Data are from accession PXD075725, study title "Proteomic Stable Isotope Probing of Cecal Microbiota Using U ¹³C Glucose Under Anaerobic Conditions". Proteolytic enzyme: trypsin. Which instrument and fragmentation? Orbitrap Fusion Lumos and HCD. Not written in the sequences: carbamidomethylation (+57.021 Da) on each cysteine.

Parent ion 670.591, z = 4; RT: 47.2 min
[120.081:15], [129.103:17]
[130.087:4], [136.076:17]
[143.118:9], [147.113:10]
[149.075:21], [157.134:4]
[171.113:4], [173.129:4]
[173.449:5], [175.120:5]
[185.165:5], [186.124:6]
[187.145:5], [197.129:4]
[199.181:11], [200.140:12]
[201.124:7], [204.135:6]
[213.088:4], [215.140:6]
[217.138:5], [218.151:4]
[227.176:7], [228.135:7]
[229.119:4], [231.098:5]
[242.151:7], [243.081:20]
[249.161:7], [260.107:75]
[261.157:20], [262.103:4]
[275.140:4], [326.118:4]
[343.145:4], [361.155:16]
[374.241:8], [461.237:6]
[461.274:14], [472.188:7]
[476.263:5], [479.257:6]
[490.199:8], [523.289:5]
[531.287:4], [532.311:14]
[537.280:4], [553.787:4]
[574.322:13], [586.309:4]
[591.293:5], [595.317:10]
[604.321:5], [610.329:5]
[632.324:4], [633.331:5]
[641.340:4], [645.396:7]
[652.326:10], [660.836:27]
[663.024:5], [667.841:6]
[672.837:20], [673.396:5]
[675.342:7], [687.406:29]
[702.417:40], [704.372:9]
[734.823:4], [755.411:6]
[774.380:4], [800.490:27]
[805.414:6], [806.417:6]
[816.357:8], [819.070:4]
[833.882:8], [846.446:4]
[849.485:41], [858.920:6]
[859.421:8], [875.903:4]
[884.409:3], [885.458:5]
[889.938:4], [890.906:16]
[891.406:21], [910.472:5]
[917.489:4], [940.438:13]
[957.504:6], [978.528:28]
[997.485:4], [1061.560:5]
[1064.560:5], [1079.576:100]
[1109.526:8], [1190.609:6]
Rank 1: GKNKPGYTPYLDCGDNVIIINAEK (confidence 0.95)
Share of listed intensity explained: 20%
Cleavages seen: 13 of 23
Stretches of unproven order: G1-K2, K4-T8, P9-Y10, C13-D15, N21-E23
What each peak is: 129.10 [y1-H2O], 130.09 [y1-NH3], 136.08 [imm Y], 147.11 [y1], 186.12 [b2], 461.24 [y4], 553.79 [b10(2+)], 574.32 [y5], 610.33 [b11(2+)], 667.84 [b12(2+)], 687.41 [y6], 800.49 [y7], 833.88 [b15(2+)], 846.45 [b8], 890.91 [b16(2+)], 891.41 [b16(2+) isotope], 940.44 [b17(2+)], 1190.61 [y21(2+)]
Likely interfering peptide: MQTEFGLASIGGK, charge 2, m/z 669.84; its peaks: 204.14 [y2], 260.11 [b2], 261.16 [y3], 361.16 [b3], 374.24 [y4], 461.27 [y5], 490.20 [b4], 532.31 [y6], 645.40 [y7], 702.42 [y8], 849.49 [y9], 978.53 [y10], 1079.58 [y11]